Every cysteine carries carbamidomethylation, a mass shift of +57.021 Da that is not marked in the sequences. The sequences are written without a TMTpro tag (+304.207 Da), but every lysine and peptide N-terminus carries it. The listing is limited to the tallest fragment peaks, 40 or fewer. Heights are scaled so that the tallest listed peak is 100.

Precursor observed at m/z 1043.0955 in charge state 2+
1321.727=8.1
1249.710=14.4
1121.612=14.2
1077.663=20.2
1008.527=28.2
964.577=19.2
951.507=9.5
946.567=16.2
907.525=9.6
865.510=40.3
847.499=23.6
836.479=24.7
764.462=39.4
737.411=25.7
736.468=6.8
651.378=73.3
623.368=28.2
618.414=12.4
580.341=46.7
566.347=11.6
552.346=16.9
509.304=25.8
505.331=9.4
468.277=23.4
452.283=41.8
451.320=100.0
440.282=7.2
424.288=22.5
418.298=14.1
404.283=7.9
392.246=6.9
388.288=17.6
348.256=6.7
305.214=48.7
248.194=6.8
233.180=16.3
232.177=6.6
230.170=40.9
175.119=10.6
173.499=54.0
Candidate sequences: {"FGAALTVLGDVNGDK": "near certain, 99%"}
Chemical formula: C81[13C]14H155N19[15N]4O28
Theoretical neutral mass: 2084.1763 Da
Error: +0.1 ppm
Fragment matches: 451.32 (y1), 651.38 (b4), 305.21 (intact tag), 580.34 (b3), 452.28 (b1), 865.51 (b6), 764.46 (b5), 1008.53 (y7), 623.37 (y3), 509.30 (b2), 737.41 (y4), 836.48 (y5), 847.50 (b6-H2O), 424.29 (a1), 1077.66 (b8), 964.58 (b7), 552.35 (a3), 946.57 (b7-H2O), 1249.71 (b10), 1121.61 (y8), 566.35 (y2), 951.51 (y6), 1321.73 (y10), 736.47 (a5)

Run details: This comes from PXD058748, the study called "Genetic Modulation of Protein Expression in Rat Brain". Species sampled: Rattus norvegicus. Experimental condition: material: whole brain. The protein sample was treated with trypsin for digestion. Measured on Orbitrap Fusion (HCD).